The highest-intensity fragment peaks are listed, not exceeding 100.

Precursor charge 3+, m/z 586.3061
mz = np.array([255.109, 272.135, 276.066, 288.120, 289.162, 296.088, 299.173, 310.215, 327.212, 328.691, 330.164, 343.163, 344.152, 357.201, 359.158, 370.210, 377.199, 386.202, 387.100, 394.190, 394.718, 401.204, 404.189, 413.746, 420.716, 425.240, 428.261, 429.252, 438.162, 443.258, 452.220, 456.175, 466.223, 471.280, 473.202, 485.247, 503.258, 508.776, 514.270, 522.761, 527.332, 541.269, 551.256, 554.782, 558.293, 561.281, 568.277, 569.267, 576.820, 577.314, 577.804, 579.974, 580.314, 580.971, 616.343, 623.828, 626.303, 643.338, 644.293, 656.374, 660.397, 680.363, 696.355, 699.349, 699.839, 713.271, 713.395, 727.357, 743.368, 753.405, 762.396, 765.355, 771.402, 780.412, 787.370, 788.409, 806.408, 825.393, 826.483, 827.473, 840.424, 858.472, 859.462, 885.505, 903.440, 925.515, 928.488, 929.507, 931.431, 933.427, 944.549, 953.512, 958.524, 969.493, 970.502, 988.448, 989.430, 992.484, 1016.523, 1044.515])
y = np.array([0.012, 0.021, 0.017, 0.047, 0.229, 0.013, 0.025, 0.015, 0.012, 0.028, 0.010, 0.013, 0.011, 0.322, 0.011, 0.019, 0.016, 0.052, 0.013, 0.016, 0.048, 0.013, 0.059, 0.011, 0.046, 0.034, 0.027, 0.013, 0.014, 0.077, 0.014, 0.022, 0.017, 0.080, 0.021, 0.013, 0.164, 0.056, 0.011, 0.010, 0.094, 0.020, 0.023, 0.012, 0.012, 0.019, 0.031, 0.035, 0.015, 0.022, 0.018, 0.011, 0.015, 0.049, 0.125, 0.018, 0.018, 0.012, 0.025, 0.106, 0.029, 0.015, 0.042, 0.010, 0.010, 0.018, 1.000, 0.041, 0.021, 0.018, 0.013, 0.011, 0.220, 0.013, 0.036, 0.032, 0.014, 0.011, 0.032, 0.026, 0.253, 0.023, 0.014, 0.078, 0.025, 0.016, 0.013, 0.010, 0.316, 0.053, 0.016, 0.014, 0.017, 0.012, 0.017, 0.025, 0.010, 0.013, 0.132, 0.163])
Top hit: ARVTVEDC[+57.0215]LPLVDNR (near certain)
PTMs: carbamidomethylation on C8; Chemical formula: C73H125N23O25S; Calculated monoisotopic mass: 1755.8938 Da; Explained intensity: 64%; Protein: DNA-directed RNA polymerase subunit omega (rpoZ, Q1D2S6); Species: Myxococcus xanthus; Measured neutral mass: 1755.896 Da
Fragment matches:
m/z 289.162: y(2)
m/z 404.189: y(3)
m/z 503.258: y(4)
m/z 616.343: y(5)
m/z 713.395: y(6)
m/z 357.201: y(6)(2+)
m/z 826.483: y(7)
m/z 413.746: y(7)(2+)
m/z 327.212: b(3)
m/z 428.261: b(4)
m/z 527.332: b(5)
m/z 656.374: b(6)
m/z 328.691: b(6)(2+)
m/z 771.402: b(7)
m/z 386.202: b(7)(2+)
m/z 931.431: b(8)
m/z 466.223: b(8)(2+)
m/z 1044.515: b(9)
m/z 522.761: b(9)(2+)
m/z 272.135: y(2)-17
m/z 485.247: y(4)-18
m/z 969.493: y(8)-17
m/z 377.199: b(7)-18(2+)
m/z 903.440: a(8)
m/z 1016.523: a(9)
m/z 276.066: DC[+57.0215] internal
m/z 310.215: PLV internal
m/z 330.164: TVE internal
m/z 425.240: PLVD internal

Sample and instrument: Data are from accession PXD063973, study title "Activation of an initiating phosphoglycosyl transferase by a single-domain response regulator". This one is from Myxococcus xanthus DK 1622. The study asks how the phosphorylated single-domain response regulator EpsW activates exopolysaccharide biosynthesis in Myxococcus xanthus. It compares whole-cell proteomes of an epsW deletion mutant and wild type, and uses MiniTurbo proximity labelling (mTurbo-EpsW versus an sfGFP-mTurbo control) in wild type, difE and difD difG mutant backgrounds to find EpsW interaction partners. Experimental condition: strain: DK1622 background; material: cells. The sample was digested using trypsin. The spectra come from Orbitrap Exploris 480, and fragmentation was by HCD.